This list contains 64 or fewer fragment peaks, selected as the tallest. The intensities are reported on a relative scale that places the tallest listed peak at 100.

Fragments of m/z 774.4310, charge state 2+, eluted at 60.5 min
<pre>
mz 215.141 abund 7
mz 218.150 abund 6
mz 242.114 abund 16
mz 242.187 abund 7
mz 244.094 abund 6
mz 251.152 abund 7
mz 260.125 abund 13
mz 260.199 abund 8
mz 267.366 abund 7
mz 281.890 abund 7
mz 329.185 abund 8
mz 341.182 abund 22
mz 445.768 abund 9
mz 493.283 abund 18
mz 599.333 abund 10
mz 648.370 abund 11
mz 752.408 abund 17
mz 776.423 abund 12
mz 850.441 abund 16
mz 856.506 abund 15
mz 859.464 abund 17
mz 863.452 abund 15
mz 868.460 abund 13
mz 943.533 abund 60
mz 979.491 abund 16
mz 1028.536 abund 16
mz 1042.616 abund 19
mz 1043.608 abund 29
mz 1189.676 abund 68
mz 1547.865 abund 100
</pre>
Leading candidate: SATVFVSHLLFQAK, 99%
Mods: none | Intensity explained: 61% | Bonds covered: 7 of 13 | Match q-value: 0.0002 | Organism: Candida albicans
Marked peaks: 218.15 y2, 242.11 b3-H2O, 251.15 internal HL, 260.13 b3, 329.19 y3-NH3, 341.18 b4-H2O, 493.28 y4, 856.51 y7, 943.53 y8, 1042.62 y9, 1189.68 y10, 1547.87 precursor

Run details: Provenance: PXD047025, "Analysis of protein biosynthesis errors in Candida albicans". Sample source (organism): Candida albicans. Conditions of this sample: strain: T0; genotype: wild type; material: cells; medium: YPD; time: exponential phase (OD 1.0-1.5). Proteins were cut into peptides with trypsin. The experiment used Q Exactive as its mass spectrometer.